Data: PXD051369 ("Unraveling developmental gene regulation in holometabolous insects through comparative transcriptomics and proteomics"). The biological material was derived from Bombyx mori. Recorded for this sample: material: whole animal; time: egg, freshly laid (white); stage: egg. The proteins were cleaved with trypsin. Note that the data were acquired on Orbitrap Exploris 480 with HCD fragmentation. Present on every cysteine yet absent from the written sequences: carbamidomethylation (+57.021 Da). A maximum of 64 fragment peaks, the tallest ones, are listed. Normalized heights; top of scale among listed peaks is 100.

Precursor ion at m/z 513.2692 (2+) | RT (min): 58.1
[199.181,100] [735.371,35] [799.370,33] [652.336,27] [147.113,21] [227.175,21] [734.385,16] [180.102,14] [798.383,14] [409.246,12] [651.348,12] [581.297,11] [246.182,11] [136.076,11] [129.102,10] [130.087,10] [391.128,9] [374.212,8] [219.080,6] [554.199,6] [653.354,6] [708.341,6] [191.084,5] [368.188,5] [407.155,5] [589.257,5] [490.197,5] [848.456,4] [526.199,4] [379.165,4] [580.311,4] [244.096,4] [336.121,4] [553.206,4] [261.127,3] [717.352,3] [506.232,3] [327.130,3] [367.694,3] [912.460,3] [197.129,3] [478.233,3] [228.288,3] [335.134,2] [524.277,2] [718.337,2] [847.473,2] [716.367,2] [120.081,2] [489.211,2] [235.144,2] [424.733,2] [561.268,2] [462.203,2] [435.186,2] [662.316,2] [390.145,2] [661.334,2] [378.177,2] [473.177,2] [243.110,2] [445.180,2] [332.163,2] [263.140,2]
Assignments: 147.113: y(1) | 246.182: y(2) | 409.246: y(3) | 524.277: y(4) | 581.297: y(5) | 652.336: y(6) | 799.370: y(7) | 912.460: y(8) | 227.175: b(2) | 374.212: b(3) | 129.102: y(1)-H2O | 130.087: y(1)-NH3 | 735.371: y(7)-CH4SO | 848.456: y(8)-CH4SO | 716.367: b(7)-CH4SO | 199.181: a(2) | 191.084: internal M(+15.99)A-CO | 219.080: internal M(+15.99)A | 235.144: internal YV-CO | 244.096: internal AGN(+0.98) | 261.127: internal IM(+15.99) | 263.140: internal YV | 332.163: internal IM(+15.99)A | 336.121: internal GN(+0.98)Y | 391.128: internal M(+15.99)AGN(+0.98) | 407.155: internal AGN(+0.98)Y | 435.186: internal GN(+0.98)YV | 136.076: imm Y
Potential peptides:
1) LIM(+15.99)AGN(+0.98)YVK [0.99]
Calculated mass: 1024.5263 Da
Error: -2.4 ppm
Bonds covered: 8 of 8
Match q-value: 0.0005
Measured neutral mass: 1024.524 Da